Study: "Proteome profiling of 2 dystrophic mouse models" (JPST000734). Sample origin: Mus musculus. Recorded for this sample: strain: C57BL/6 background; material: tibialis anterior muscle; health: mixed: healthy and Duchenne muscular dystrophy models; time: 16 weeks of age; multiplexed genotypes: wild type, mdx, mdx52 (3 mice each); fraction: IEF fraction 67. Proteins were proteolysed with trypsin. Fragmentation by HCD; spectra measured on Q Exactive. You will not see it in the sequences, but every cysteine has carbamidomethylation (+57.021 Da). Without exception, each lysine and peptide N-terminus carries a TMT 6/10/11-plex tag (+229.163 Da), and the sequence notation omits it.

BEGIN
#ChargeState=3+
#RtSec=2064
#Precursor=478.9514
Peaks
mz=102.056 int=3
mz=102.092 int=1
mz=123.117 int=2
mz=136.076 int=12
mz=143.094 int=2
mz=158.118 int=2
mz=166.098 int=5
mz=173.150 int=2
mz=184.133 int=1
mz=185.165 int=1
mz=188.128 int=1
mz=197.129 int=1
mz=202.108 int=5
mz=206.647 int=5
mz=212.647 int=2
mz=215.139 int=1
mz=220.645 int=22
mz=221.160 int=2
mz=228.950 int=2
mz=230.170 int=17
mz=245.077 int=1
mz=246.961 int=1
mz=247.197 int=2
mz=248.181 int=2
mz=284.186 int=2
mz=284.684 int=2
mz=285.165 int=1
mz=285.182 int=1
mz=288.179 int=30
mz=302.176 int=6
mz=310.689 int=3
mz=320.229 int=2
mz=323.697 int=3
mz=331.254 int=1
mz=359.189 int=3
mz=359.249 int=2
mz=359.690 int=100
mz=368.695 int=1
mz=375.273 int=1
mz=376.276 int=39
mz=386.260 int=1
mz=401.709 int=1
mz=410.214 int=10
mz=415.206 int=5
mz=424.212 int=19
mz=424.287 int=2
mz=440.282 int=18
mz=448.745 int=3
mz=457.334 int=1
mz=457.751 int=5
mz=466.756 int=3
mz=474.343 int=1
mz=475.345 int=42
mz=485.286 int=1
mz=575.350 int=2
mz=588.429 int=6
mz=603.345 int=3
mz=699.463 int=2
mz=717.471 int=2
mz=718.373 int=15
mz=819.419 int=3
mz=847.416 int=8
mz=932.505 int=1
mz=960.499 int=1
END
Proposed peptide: AVSCAEIVK
Posterior probability: 98%
Modifications: only the fixed ones; Monoisotopic mass: 1433.8318 Da; Mass error: +0.4 ppm; Share of listed intensity explained: 32%; Backbone bonds with an ion: 4 of 8; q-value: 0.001; Protein: Ribonuclease P protein subunit p25-like protein (Rpp25l, Q99JH1); Protein positions: 67-75; Taxon: Mus musculus
Peaks accounted for: 475.345 [y2]; 376.276 [y1]; 230.170 [cleaved tag]; 718.373 [b5]; 847.416 [b6]; 588.429 [y3]; 819.419 [a6]; 102.056 [Imm-E]; 717.471 [y4]; 699.463 [y4-H2O]; 359.249 [y1-NH3]; 960.499 [b7]; 932.505 [a7]; 457.334 [y2-H2O]